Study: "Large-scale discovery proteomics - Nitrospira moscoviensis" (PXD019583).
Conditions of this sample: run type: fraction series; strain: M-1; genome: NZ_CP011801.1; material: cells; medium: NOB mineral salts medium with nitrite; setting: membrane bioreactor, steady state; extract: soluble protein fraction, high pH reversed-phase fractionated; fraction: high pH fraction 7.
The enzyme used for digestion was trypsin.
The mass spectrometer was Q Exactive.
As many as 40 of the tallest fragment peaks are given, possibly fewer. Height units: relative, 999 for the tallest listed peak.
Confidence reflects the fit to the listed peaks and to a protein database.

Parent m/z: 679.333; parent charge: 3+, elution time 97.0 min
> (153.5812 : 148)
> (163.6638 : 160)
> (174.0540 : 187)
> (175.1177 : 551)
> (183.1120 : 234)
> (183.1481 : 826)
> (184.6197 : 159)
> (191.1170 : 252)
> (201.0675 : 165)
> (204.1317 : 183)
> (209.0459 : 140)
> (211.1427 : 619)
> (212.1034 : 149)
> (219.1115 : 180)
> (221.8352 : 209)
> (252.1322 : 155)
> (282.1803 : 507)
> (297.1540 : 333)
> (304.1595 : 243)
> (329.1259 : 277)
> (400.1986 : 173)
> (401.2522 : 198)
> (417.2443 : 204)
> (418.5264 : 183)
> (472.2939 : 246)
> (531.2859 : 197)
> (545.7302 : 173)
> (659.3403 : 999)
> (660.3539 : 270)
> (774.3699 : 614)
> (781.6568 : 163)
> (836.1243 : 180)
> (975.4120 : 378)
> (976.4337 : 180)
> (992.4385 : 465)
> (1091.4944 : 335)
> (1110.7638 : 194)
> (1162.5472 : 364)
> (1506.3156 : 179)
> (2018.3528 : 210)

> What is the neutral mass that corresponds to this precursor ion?
2034.977 Da, calculated as (m/z − 1.00728) × 3.

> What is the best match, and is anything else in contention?
AGMSVPIAFAVW[Dioxidation]DGANIER
Confidence: 0.90

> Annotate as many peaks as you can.
659.3403: y6; 774.3699: y7; 175.1177: y1; 282.1803: internal PIA; 992.4385: y8; 975.4120: y8-NH3; 1162.5472: y10; 1091.4944: y9; 329.1259: b4-H2O; 304.1595: y2; 417.2443: y3; 531.2859: y4

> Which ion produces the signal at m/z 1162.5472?
m/z 1162.5472, ion y10, the last 10 residues (AVWDGANIER), charge 1+.

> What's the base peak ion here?
The ion observed at m/z 659.3403 is y6. It represents the last 6 residues (GANIER), charge 1+.

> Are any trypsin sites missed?
None present.